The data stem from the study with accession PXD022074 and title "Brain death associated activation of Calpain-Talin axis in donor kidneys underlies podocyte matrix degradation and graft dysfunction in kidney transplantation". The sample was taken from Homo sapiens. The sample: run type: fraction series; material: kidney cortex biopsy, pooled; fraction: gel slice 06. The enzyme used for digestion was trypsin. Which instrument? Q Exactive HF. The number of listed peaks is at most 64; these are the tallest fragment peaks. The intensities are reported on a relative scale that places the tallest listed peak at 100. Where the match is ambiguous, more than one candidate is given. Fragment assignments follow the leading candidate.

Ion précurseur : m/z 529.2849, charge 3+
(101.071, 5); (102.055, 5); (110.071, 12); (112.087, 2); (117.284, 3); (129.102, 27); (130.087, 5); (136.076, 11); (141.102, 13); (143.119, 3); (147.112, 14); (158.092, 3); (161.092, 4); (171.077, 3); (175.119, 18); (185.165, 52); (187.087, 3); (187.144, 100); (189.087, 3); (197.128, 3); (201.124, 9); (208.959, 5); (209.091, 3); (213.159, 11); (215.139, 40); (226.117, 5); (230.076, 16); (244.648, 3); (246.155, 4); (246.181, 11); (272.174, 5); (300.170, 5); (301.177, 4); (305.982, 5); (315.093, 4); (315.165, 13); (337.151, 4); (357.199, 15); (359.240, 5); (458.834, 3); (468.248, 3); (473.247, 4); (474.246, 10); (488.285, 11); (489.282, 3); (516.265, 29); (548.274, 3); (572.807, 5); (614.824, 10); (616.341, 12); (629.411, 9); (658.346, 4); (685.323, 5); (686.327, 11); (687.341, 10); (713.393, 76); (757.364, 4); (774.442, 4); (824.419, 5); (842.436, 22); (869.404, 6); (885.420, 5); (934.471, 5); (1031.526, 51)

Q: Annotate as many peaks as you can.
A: a2 = 185.165, y9 = 1031.526, y9++ = 516.265, y1-H2O = 129.102, int GGD = 230.076, y1 = 147.112, b2 = 213.159, y2 = 246.181, y13++ = 687.341, immonium E = 102.055, y8 = 934.471, y1-NH3 = 130.087, y10++ = 572.807, y7 = 774.442, immonium R-NH3 = 112.087

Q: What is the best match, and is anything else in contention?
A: {"LVGGDIPC(+57.02)SGRVEVK": "99%"}